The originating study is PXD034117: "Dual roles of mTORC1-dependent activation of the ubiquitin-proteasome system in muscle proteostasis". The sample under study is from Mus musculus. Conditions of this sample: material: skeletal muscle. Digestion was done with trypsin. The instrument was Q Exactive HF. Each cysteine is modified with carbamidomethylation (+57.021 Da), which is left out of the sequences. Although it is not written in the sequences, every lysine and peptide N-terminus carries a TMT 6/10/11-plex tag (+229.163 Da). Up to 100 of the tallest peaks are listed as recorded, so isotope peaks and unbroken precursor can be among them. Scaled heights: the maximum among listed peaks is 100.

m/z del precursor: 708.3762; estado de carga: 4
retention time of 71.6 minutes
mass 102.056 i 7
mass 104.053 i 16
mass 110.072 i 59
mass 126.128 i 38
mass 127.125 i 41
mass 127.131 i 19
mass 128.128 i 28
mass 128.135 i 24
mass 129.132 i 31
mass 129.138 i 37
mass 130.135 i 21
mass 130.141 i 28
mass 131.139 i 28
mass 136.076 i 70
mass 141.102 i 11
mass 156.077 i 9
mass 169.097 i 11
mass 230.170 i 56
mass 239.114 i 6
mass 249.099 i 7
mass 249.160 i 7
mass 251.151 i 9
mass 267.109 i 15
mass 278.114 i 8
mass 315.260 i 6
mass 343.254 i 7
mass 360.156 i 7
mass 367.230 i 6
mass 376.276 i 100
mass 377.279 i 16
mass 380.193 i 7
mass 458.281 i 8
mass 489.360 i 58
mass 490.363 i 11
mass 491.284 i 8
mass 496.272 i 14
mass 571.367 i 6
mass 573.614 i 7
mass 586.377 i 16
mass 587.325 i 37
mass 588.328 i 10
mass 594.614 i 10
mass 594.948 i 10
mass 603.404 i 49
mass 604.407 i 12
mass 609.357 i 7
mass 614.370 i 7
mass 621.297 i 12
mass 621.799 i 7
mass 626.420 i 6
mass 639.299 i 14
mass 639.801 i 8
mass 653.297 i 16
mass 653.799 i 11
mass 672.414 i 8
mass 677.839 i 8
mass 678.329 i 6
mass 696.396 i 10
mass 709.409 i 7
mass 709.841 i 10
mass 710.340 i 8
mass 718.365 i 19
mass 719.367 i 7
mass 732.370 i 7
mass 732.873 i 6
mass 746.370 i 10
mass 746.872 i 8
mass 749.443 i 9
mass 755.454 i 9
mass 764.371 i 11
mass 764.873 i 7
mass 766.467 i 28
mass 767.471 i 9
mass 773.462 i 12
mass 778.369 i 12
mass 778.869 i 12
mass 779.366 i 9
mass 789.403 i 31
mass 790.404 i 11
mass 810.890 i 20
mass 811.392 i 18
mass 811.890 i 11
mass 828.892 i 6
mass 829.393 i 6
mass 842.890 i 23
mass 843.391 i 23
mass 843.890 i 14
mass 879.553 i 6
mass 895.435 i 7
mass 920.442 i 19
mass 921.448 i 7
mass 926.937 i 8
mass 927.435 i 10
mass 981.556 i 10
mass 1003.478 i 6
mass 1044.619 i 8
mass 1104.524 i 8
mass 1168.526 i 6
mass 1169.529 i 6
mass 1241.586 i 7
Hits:
1) IEDMAMM[Oxidation]THLHEPAVLYNLK [fairly confident]
Modified residues: oxidation on M7; Molecular formula: C120[13C]8H206N28[15N]2O35S3; Share of listed intensity explained: 78%; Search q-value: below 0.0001; Measured neutral mass: 2829.476 Da
Explained peaks:
102.06 → imm(E)
104.05 → imm(M)
110.07 → imm(H)
126.13 → tag reporter
127.13 → tag reporter
127.13 → tag reporter
128.13 → tag reporter
128.14 → tag reporter
129.13 → tag reporter
129.14 → tag reporter
130.14 → tag reporter
130.14 → tag reporter
131.14 → tag reporter
136.08 → imm(Y)
141.10 → internal-PA-28
169.10 → internal-PA
230.17 → tag ion
239.11 → internal-TH
249.10 → internal-HE-18
251.15 → internal-HL
267.11 → internal-HE
278.11 → internal-YN
315.26 → a1
343.25 → b1
376.28 → y1
377.28 → y1+i
380.19 → internal-LHE
489.36 → y2
490.36 → y2+i
586.38 → y3-17
587.33 → b3
588.33 → b3+i
594.61 → b13^3
594.95 → b13^3+i
603.40 → y3
604.41 → y3+i
653.30 → b9^2
653.80 → b9^2+i
718.37 → b4
719.37 → b4+i
749.44 → y4-17
766.47 → y4
767.47 → y4+i
778.37 → b11^2
778.87 → b11^2+i
779.37 → b11^2+2i
789.40 → b5
790.40 → b5+i
842.89 → b12^2
843.39 → b12^2+i
843.89 → b12^2+2i
879.55 → y5
920.44 → b6
921.45 → b6+i
926.94 → b14^2
927.44 → b14^2+i
1003.48 → b7-64
1104.52 → b8-64
1168.53 → b8
1169.53 → b8+i
1241.59 → b9-64